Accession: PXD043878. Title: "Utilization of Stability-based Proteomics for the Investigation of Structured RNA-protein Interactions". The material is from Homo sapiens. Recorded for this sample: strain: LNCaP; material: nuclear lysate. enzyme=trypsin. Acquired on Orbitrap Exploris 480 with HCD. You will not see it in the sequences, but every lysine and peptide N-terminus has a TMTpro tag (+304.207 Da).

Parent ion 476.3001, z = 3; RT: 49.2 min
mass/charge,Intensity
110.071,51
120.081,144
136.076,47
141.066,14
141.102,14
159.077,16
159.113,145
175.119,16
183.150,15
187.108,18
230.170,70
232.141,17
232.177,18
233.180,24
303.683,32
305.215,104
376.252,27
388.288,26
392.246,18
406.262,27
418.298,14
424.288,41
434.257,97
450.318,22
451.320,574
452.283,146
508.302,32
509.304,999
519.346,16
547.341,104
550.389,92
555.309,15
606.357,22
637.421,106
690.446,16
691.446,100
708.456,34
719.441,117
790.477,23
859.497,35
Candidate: FGPLASVK (confidence 99%)
Modified residues: only the fixed ones; Theoretical neutral mass: 1425.8841 Da; Backbone bonds with an ion: 7 of 7; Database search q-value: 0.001; Species: Homo sapiens
Annotation: 509.304 = b2, 451.320 = y1, 452.283 = b1, 159.113 = int. SV-CO, 120.081 = immonium F, 719.441 = b4, 637.421 = y3, 305.215 = whole tag, 691.446 = a4, 550.389 = y2, 424.288 = a1, 859.497 = b6-H2O, 708.456 = y4, 790.477 = b5, 606.357 = b3, 187.108 = int. SV, 690.446 = y4-H2O, 159.077 = int. AS, 141.066 = int. AS-H2O